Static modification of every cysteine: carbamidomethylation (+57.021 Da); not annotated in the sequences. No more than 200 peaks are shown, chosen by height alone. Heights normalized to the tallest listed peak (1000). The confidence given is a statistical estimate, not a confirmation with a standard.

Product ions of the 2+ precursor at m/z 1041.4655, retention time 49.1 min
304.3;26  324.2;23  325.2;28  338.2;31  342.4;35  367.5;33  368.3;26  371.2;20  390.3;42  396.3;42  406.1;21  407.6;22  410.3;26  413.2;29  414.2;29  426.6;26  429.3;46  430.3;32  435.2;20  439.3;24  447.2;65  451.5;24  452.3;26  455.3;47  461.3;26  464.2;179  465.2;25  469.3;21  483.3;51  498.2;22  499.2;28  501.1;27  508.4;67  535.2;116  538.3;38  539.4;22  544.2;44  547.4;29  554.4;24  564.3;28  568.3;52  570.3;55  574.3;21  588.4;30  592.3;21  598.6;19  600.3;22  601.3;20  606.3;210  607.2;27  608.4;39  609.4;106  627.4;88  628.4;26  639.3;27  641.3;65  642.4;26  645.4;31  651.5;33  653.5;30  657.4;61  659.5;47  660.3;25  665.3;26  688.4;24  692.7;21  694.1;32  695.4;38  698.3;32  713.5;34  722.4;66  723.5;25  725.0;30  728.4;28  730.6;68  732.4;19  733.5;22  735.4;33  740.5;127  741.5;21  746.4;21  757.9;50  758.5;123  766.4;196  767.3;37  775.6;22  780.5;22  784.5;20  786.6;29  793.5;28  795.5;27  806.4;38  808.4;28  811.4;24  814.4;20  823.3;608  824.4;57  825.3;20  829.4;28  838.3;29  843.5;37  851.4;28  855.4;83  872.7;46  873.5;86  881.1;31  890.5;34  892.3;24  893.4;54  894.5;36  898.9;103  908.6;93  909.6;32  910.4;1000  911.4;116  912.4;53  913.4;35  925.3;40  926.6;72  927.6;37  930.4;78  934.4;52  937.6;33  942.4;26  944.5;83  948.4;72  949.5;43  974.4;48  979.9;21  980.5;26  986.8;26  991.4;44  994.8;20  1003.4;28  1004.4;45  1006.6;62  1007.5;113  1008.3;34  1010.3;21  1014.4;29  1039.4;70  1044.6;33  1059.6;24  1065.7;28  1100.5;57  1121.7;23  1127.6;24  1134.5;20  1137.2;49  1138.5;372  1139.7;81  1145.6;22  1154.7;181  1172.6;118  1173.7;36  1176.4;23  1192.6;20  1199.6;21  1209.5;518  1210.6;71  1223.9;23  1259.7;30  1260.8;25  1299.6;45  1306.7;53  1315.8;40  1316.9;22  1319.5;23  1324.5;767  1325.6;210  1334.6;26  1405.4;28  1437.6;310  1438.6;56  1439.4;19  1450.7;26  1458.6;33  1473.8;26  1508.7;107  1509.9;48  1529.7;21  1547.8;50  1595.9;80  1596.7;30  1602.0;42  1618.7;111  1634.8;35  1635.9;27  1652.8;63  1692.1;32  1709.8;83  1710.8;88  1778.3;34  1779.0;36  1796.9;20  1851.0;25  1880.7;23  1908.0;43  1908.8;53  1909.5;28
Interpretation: TLASGGSALDAVESGCAACER
Chance of being right: 0.99
Molecular formula: C81H136N26O34S2
Intensity explained: 56%
Order not fixed by the main ion series: T1-A3, C19-R21
Fragment ions:
447.2	y3-NH3
464.2	y3
465.2	y3 isotope
469.3	b6-H2O
535.2	y4
574.3	b7
606.3	y5
607.2	y5 isotope
627.4	b8-H2O
628.4	b8-H2O isotope
645.4	b8
740.5	b9-H2O
741.5	b9-H2O isotope
758.5	b9
766.4	y6
767.3	y6 isotope
823.3	y7
824.4	y7 isotope
855.4	b10-H2O or y17^2+
873.5	b10
898.9	y18^2+
910.4	y8
911.4	y8 isotope
944.5	b11
1039.4	y9
1138.5	y10
1139.7	y10 isotope
1154.7	b13-H2O
1172.6	b13
1173.7	b13 isotope
1209.5	y11
1210.6	y11 isotope
1259.7	b14
1260.8	b14 isotope
1324.5	y12
1325.6	y12 isotope
1437.6	y13
1438.6	y13 isotope
1508.7	y14
1529.7	b17-H2O
1547.8	b17
1595.9	y15
1596.7	y15 isotope
1618.7	b18
1709.8	y17
1710.8	y17 isotope

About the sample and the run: Origin (species): Sus scrofa domesticus. Conditions of this sample: strain: Pietrain; material: epididymal spermatozoa; health: mature fertile; fraction: gel band 14; extract: SDS extraction, SDS-PAGE in-gel tryptic digest. The digesting enzyme was trypsin. Run on LTQ Orbitrap Velos, fragmented with CID. Fragments were measured at unit resolution, so match them within 0.5 m/z.